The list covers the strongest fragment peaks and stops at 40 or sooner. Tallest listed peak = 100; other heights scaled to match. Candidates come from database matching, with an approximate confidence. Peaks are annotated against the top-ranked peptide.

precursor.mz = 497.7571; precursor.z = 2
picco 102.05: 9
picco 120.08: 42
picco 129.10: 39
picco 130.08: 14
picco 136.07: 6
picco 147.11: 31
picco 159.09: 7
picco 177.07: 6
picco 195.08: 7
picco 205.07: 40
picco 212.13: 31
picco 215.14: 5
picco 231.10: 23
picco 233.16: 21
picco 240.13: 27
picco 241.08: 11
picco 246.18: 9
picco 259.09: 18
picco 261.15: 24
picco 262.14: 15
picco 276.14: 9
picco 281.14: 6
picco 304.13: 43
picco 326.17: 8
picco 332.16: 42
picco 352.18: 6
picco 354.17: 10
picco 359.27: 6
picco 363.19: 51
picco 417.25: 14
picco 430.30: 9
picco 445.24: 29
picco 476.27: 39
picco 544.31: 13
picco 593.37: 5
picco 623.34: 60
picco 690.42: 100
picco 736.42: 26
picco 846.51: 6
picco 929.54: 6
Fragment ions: 147.11 [y1+] | 262.14 [y2+] | 363.19 [y3+] | 476.27 [y4+] | 623.34 [y5+] | 736.42 [y6+] | 259.09 [b2+] | 354.17 [b3-H2O+] | 102.05 [a1+] | 231.10 [a2+] | 120.08 [immonium F]
Call: EEIFITDK
Est. probability: 0.99
Precursor mass error: -2.2 ppm; Share of listed intensity explained: 37%; Bond coverage: 6 of 7; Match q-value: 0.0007; Neutral mass: 993.500 Da

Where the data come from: The protease used was trypsin.